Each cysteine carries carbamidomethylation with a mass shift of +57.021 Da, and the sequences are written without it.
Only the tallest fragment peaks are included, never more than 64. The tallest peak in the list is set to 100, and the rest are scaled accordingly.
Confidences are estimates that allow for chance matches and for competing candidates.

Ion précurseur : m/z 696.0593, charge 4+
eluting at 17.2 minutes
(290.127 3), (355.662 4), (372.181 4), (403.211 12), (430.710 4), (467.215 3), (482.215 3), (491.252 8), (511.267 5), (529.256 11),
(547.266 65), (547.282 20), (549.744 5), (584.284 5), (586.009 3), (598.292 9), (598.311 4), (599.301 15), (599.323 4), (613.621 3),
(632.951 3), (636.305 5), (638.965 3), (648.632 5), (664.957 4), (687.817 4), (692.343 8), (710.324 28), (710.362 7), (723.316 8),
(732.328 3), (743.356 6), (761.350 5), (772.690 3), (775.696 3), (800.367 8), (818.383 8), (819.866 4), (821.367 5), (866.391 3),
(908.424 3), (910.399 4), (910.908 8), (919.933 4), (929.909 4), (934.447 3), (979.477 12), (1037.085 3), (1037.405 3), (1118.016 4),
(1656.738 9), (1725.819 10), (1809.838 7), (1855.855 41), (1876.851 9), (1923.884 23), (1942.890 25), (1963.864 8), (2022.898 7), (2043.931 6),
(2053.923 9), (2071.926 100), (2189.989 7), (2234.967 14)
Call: RPEQSYGSGYGGRTETESEYGSGGGGR
Match probability: 0.90
Modifications: none | Elemental formula: C113H169N37O46 | Calculated monoisotopic mass: 2780.2022 Da | Taxon: Arabidopsis thaliana | Stretches of unproven order: R1-Q4, G12-E17, G21-S22, G23-R27
Labelled peaks:
ion	m/z
y(5)	403.211
y(7)	547.266
y(8)	710.324
y(8)^2	355.662
y(16)^2	800.367
y(17)	1656.738
y(18)^2	910.399
y(19)	1876.851
y(20)	1963.864
b(4)	511.267
b(5)	598.292
b(6)	761.350
b(7)	818.383
b(17)	1855.855
b(18)	1942.890
b(19)	2071.926
b(20)	2234.967
b(20)^2	1118.016
y(7)-18	529.256
y(9)-18	821.367
y(17)-18^2	819.866
y(19)-18^2	929.909
b(6)-18	743.356
b(6)-18^2	372.181
b(19)-18	2053.923
a(19)	2043.931
y(18)^2 iso1	910.908

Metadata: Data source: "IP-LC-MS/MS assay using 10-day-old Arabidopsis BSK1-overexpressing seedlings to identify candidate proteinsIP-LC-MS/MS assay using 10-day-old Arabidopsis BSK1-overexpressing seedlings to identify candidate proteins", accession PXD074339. Species of origin: Arabidopsis thaliana. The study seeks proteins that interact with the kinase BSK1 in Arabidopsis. Recorded for this sample: material: seedlings; time: 10 days; extract: anti-GFP immunoprecipitation. For digestion, trypsin was used. Measured on timsTOF Pro (CID).